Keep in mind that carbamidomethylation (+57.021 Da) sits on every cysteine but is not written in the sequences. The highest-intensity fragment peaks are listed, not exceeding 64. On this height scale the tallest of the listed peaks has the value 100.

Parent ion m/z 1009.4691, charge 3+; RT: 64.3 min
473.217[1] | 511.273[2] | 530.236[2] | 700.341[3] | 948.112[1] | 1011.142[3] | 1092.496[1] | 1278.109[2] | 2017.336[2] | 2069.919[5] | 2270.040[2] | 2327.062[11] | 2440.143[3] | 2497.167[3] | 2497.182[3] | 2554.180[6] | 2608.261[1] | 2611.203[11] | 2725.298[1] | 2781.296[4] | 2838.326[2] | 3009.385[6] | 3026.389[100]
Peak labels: y20 at 2069.92; y22 +SL at 2270.04; y23 +G at 2327.06; y24 +L at 2440.14; y25 +G at 2497.17; y26 +G at 2554.18; y27 +G at 2611.20; y29 +GL at 2781.30; y30 +G at 2838.33; b6 at 473.22; b7 +G at 530.24; b9 +GL at 700.34; precursor at 3026.39
Likeliest peptide: GMGGLGGGLGSLGGGDFTSTGHQTTQISSCTK (strong)
PTMs: only the fixed ones; Molecular formula: C123H200N38O47S2; Precursor error: -0.5 ppm; Cleavages seen: 9 of 31; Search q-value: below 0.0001; Observed mass: 3025.385 Da; Residues the ladder does not order: G1-M2, G4-L5, S11-L12, G13-K32

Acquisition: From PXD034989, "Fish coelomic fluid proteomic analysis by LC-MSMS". Protease: trypsin. The spectra were recorded on timsTOF Pro.